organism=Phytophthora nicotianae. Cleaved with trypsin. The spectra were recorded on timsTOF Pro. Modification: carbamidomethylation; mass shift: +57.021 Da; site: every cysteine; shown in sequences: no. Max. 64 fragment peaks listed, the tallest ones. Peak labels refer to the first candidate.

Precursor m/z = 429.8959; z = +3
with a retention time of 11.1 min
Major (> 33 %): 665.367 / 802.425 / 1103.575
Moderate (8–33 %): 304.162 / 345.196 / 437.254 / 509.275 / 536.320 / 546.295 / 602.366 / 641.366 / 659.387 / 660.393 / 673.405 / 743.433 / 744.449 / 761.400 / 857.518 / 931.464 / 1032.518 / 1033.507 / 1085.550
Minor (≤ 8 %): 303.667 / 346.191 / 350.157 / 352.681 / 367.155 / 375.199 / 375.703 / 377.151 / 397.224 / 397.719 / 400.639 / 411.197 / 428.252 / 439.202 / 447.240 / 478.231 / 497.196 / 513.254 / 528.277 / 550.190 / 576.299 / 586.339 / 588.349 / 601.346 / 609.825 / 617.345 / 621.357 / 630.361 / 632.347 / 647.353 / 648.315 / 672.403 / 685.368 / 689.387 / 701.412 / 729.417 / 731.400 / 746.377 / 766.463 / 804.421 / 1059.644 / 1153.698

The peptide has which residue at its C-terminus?
R (arginine).

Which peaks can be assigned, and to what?
437.254 -> y3 +VYR | 536.320 -> y4 +V | 665.367 -> y5 +E | 802.425 -> y6 +H | 931.464 -> y7 +E | 1032.518 -> y8 +T | 647.353 -> y5-H2O | 1085.550 -> y9-H2O

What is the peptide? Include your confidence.
1. AIATEHEVVYR: 99%